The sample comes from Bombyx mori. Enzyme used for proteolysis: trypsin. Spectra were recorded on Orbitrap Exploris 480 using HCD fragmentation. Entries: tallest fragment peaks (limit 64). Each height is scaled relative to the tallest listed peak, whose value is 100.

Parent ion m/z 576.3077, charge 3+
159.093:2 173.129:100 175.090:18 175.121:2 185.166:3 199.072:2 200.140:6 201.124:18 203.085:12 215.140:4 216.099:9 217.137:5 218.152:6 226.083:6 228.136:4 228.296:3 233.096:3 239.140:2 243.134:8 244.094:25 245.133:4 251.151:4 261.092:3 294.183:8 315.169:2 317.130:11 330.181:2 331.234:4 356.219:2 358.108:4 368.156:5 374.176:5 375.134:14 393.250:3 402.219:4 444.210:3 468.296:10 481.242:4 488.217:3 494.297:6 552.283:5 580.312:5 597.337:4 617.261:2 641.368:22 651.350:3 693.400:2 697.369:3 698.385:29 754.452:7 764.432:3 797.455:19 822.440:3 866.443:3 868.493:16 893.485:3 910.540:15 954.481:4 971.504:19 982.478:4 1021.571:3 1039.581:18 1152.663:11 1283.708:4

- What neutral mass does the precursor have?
  Result 1725.901 Da; calc: (m/z − 1.00728) × 3.

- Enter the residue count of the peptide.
  The peptide is 15 residues long.

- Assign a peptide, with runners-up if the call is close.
  SLNEMLELVTEHLAK, probability 0.99

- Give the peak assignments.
  218.152 y2, 331.234 y3, 468.296 y4, 597.337 y5, 698.385 y6, 797.455 y7, 910.540 y8, 1039.581 y9, 1152.663 y10, 1283.708 y11, 201.124 b2, 315.169 b3, 444.210 b4, 200.140 y2-H2O, 580.312 y5-NH3, 1021.571 y9-H2O, 173.129 a2, 215.140 LE-CO internal, 216.099 NE-CO internal, 217.137 ML-CO internal, 226.083 NE-H2O internal, 228.136 LN internal, 233.096 EM-CO internal, 243.134 LE internal, 244.094 NE internal, 245.133 ML internal, 251.151 HL internal, 261.092 EM internal, 356.219 LEL internal, 368.156 TEH internal, 374.176 EML internal, 375.134 NEM internal, 481.242 TEHL internal, 488.217 LNEM internal